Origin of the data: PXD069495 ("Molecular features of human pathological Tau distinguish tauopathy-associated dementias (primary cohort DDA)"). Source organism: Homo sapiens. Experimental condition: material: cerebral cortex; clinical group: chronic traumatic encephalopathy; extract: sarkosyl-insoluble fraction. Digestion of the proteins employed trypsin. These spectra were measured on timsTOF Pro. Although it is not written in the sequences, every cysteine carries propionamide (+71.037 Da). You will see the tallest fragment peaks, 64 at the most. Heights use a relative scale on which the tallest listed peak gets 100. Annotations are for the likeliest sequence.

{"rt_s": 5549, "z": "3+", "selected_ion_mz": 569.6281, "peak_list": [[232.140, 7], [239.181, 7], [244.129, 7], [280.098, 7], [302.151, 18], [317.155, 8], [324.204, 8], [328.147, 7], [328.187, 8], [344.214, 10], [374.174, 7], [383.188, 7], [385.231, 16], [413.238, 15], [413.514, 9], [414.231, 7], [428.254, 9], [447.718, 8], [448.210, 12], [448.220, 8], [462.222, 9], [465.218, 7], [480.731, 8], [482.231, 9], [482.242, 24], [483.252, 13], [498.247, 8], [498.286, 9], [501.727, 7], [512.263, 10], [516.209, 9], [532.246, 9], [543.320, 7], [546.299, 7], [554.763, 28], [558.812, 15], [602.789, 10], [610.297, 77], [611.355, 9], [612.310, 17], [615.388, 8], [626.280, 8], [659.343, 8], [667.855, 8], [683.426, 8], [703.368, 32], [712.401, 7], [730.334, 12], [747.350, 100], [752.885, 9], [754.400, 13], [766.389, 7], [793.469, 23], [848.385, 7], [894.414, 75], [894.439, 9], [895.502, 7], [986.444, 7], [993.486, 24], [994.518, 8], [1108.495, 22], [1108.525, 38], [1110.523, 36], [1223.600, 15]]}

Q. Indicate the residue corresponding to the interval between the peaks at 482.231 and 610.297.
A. The two peaks differ by 128.066; this matches glutamine (Q), residue mass 128.059.

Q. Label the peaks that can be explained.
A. y2 232.140; b3 302.151; int IDV 328.187; y6 2+ 374.174; int ALID 413.238; y7 2+ 447.718; y7 2+ iso1 448.220; y4-NH3 465.218; y4 482.231; int VFHQ 512.263; y9 2+ 554.763; y10-NH3 2+ 602.789; y5 610.297; y11-NH3 2+ 659.343; y11 2+ 667.855; y12 2+ 703.368; y6-NH3 730.334; y6 747.350; y13 2+ 752.885; y7 894.414; y8 993.486; y9 1108.525

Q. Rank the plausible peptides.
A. {"AMVALIDVFHQYSGR": 0.99}

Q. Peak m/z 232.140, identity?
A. m/z 232.140 = y2; the last 2 residues (GR), charge 1+.